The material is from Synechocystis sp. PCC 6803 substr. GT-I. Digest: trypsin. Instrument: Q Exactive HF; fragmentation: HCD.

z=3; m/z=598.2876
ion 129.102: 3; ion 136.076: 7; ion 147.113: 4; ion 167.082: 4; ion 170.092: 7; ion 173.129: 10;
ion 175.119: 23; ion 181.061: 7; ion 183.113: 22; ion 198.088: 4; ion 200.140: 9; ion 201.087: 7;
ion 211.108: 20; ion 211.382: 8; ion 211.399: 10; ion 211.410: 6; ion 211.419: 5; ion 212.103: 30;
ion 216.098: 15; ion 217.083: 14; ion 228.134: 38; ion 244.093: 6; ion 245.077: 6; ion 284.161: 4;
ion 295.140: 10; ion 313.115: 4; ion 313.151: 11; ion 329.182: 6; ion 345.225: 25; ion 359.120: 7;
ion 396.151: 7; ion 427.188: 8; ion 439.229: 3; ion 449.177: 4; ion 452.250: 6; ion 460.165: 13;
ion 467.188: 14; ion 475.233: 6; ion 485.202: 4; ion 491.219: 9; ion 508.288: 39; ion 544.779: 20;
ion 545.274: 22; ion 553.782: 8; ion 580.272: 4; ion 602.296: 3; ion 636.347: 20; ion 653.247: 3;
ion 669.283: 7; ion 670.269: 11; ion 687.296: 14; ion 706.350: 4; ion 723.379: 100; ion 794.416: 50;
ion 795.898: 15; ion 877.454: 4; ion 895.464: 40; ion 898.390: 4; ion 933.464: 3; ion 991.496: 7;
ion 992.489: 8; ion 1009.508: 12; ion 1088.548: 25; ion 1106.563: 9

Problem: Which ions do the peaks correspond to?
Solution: 136.076 immonium Y; 175.119 y1; 198.088 int(NT-H2O); 200.140 a2; 211.108 b2-NH3; 212.103 int(NP); 216.098 int(NT); 217.083 int(TD); 228.134 b2; 244.093 int(EN); 245.077 int(DE); 295.140 int(PNT-H2O); 313.151 int(PNT); 329.182 b3; 345.225 y3; 359.120 int(DEN); 427.188 b4-NH3; 439.229 y8-H2O++; 460.165 int(NTDE); 508.288 y4; 544.779 y10-H2O++; 545.274 y10-NH3++; 553.782 y10++; 602.296 y11-NH3++; 636.347 y5; 669.283 b6-H2O; 670.269 b6-NH3; 687.296 b6; 706.350 y6-NH3; 723.379 y6; 794.416 y7; 877.454 y8-H2O; 895.464 y8; 898.390 b8; 991.496 y9-H2O; 992.489 y9-NH3; 1009.508 y9; 1088.548 y10-H2O; 1106.563 y10

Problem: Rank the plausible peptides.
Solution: LNTDENPNTASQYGIR [99%]